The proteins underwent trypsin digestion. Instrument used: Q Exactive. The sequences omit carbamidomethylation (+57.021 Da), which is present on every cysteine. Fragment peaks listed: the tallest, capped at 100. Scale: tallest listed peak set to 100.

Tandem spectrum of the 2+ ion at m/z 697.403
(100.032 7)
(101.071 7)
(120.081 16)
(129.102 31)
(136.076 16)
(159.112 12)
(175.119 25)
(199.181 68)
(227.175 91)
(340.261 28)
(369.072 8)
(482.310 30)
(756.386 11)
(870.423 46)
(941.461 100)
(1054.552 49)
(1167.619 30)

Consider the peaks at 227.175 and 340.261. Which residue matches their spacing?
The residue matching the gap of 113.086 is leucine or isoleucine (L/I), residue mass 113.084.

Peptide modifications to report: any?
No, nothing to report.

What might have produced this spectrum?
1. LIILANNCPPLR, high

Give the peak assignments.
175.119 (y1), 199.181 (a2), 227.175 (b2), 340.261 (b3), 482.310 (y4), 756.386 (y6), 870.423 (y7), 941.461 (y8), 1054.552 (y9), 1167.619 (y10)

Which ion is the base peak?
The annotation at m/z 941.461 is y8, which stands for the last 8 residues (ANNCPPLR), charge 1+.

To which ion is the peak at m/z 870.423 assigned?
m/z 870.423: y7, the last 7 residues (NNCPPLR), charge 1+.

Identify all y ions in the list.
y1, y4, y6, y7, y8, y9 and y10.